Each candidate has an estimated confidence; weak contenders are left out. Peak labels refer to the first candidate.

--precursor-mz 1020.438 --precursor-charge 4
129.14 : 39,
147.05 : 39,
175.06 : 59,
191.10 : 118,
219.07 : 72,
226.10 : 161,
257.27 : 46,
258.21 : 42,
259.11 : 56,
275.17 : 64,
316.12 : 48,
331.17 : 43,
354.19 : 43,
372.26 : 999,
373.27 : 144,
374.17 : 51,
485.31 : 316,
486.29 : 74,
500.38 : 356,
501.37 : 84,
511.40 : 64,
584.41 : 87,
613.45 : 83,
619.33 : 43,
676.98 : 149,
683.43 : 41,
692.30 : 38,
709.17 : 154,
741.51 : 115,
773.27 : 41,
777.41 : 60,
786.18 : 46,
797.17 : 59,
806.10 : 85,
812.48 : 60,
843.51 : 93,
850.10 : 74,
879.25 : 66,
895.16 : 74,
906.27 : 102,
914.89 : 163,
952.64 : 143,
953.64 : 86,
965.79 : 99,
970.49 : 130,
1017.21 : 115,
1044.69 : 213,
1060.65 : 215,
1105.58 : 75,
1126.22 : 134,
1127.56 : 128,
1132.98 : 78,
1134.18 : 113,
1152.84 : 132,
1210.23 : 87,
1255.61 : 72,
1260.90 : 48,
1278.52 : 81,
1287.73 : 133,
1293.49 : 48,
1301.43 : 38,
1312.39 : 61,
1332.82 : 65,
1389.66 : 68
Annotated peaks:
- y3, 372.26
- y4, 485.31
- b18 2+, 1044.69
- y13 2+, 709.17
- y3 isotope, 373.27
- b20 2+, 1152.84
- y10, 1127.56
- b16 2+, 906.27
- b21 2+, 1210.23
- y5, 584.41
- y4 isotope, 486.29
- b24 2+, 1389.66
- y2, 275.17
- y7, 812.48
- y2-H2O, 257.27
- y3-H2O, 354.19
- b3, 331.17
- y6, 683.43
- y1-H2O, 129.14
- y1, 147.05
Putative peptide: KMAPPPKEVEEDSEDEEM(ox)SEDEDDSSGEEEVVIPQK
Conf.: 55%
Lower-ranked matches: KM(ox)APPPKEVEEDSEDEEMSEDEDDSSGEEEVVIPQK (40%)
Same sequence; the site is what is uncertain.
Protein match: Nucleolin (Ncl, P09405)
Species: Mus musculus
Observed mass: 4077.723 Da

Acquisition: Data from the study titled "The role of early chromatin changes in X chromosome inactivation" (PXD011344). The sample was obtained from Mus musculus. Nuclear extracts, anti-FLAG M2 magnetic bead IP, on-bead trypsin/LysC digestion, C18 StageTip desalting; nano-LC on 50 cm C18 column, 100 min gradient, Orbitrap Fusion with HCD fragmentation and ion trap MS2; label-free quantification. Sample conditions: strain: TX1072 female embryonic stem cell line or derived clone; material: embryonic stem cell nuclear extract; extract: anti-FLAG immunoprecipitation, on-bead digest. enzyme=trypsin. The instrument in this experiment was Orbitrap Fusion; ions were fragmented by HCD. Fragment masses are of low resolution, good to about 0.5 m/z.